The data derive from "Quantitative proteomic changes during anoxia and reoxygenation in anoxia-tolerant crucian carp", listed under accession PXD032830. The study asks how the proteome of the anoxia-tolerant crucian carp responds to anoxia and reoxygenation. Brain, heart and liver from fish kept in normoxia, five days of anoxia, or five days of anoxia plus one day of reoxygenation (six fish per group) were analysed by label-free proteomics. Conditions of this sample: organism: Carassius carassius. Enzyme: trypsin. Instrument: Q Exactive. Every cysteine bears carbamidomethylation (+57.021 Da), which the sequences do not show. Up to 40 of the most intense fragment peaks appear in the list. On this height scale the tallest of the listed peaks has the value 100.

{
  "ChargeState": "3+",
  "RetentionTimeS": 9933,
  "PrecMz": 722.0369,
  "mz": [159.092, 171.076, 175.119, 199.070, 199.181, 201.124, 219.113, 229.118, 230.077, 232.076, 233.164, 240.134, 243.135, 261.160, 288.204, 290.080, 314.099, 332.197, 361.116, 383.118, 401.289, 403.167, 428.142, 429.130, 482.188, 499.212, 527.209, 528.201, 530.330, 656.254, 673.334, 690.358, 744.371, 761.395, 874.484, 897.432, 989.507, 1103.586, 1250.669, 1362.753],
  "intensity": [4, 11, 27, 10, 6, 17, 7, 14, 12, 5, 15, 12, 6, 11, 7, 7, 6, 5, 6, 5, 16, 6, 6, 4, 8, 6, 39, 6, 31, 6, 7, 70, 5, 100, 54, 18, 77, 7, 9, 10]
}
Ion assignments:
y1 175.119
b2-H2O 199.070
int. VE-CO 201.124
int. VE 229.118
int. DN 230.077
int. AC 232.076
int. LF-CO 233.164
int. EL 243.135
int. LF 261.160
y2 288.204
int. CE 290.080
b3-H2O 314.099
int. ACE 361.116
y3 401.289
int. CEL 403.167
b4-H2O 428.142
b4-NH3 429.130
b5-H2O 527.209
b5-NH3 528.201
y4 530.330
b6-H2O 656.254
y5-NH3 673.334
y5 690.358
y6-NH3 744.371
y6 761.395
y7 874.484
b8-H2O 897.432
y8 989.507
y11 1362.753
Potential peptides:
#1 ESDNVEKLFLDLACELIR	0.99
Chemical formula: C94H154N24O32S | Error: +0.3 ppm | Share of listed intensity explained: 88% | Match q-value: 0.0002 | Residues the ladder does not order: E1-K7, L8-L10